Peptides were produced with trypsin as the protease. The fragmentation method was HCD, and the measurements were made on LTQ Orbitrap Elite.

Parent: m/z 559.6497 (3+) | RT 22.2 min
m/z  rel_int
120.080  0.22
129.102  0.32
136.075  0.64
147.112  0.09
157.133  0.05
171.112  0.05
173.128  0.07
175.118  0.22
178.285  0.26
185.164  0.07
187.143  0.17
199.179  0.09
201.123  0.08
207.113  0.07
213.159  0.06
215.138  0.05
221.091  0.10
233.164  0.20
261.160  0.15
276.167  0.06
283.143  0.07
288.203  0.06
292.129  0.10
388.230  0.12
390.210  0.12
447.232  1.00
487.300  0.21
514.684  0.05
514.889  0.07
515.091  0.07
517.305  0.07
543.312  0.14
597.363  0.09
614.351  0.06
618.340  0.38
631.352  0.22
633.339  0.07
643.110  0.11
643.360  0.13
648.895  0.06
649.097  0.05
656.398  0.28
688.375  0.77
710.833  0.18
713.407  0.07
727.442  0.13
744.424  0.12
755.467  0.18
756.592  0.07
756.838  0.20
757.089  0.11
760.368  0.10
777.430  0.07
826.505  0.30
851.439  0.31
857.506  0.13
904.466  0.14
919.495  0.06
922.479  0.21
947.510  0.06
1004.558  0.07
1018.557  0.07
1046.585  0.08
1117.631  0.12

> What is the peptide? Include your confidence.
SKDIVLVAYGALGSQR
Assignment confidence: firm, 99%
Not ruled out: none

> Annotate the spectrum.
175.118: y1
390.210: y3
447.232: y4
631.352: y6
688.375: y7
851.439: y8
922.479: y9
543.312: b5
656.398: b6
755.467: b7
826.505: b8
1046.585: b10
1117.631: b11
904.466: y9-H2O
171.112: internal VA
185.164: internal IV-CO
213.159: internal IV
221.091: internal YG
292.129: internal AYG
136.075: immonium Y